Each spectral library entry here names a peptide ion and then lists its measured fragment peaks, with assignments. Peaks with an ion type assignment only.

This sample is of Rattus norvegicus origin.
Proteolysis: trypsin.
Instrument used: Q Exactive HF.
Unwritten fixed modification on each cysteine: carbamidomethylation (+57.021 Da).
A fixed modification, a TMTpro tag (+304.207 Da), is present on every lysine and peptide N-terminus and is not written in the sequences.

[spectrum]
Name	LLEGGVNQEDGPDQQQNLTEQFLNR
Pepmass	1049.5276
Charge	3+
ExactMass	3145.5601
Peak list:
175.119 = 29 y1; 185.092 = 6 internal PD-CO;
213.087 = 10 internal PD; 240.098 = 9 internal QE-H2O;
243.109 = 12 internal NQ; 258.108 = 7 internal QE;
270.109 = 10 internal DGP; 272.135 = 9 y2-NH3;
289.162 = 35 y2; 305.214 = 13 cleaved tag;
341.145 = 14 internal PDQ; 390.304 = 10 a1;
398.167 = 9 internal GPDQ; 402.246 = 35 y3;
418.298 = 45 b1; 469.204 = 7 internal PDQQ;
531.383 = 37 b2; 549.315 = 49 y4;
660.352 = 8 y5-NH3; 660.425 = 55 b3;
677.373 = 51 y5; 717.445 = 36 b4;
756.458 = 7 b5-H2O; 774.468 = 86 b5;
806.416 = 54 y6; 845.541 = 30 a6;
855.526 = 7 b6-H2O; 873.536 = 95 b6;
907.463 = 100 y7; 987.578 = 60 b7;
1020.546 = 46 y8; 1115.640 = 47 b8;
1117.560 = 14 y9-NH3; 1134.590 = 73 y9;
1262.648 = 65 y10; 1359.708 = 51 b10;
1373.682 = 18 y11-NH3; 1390.707 = 38 y11;
1399.708 = 9 b11-NH3; 1416.730 = 29 b11;
1501.743 = 16 y12-NH3; 1518.765 = 14 y12;
1628.809 = 10 b13; 1713.821 = 9 y14-NH3;
1730.846 = 14 y14; 1756.868 = 6 b14;
1770.848 = 16 y15-NH3; 1787.870 = 10 y15;
1902.895 = 7 y16
How sure: 0.99

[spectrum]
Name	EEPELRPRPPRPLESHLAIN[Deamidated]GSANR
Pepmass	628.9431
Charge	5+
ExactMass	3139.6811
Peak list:
110.071 = 77 imm. H; 158.092 = 4 y1-NH3;
175.119 = 15 y1; 272.135 = 5 y2-NH3;
305.214 = 12 cleaved tag; 434.257 = 6 b1;
504.253 = 46 y5; 535.304 = 3 a2;
563.300 = 15 b2; 602.252 = 9 y6-NH3;
619.280 = 63 y6; 732.363 = 31 y7;
789.394 = 13 b4; 803.400 = 27 y8;
916.484 = 7 y9; 1033.542 = 4 y19-NH3++;
1034.049 = 8 y19-NH3++ isotope; 1058.578 = 4 b6;
1984.093 = 8 b14-NH3; 2001.123 = 15 b14;
2066.079 = 9 y19-NH3; 2070.137 = 44 b15-H2O;
2088.154 = 26 b15; 2197.217 = 100 a16;
2207.194 = 8 b16-H2O; 2208.188 = 20 b16-NH3;
2225.212 = 62 b16; 2310.299 = 8 a17;
2338.302 = 8 b17; 2409.330 = 6 b18
How sure: 0.99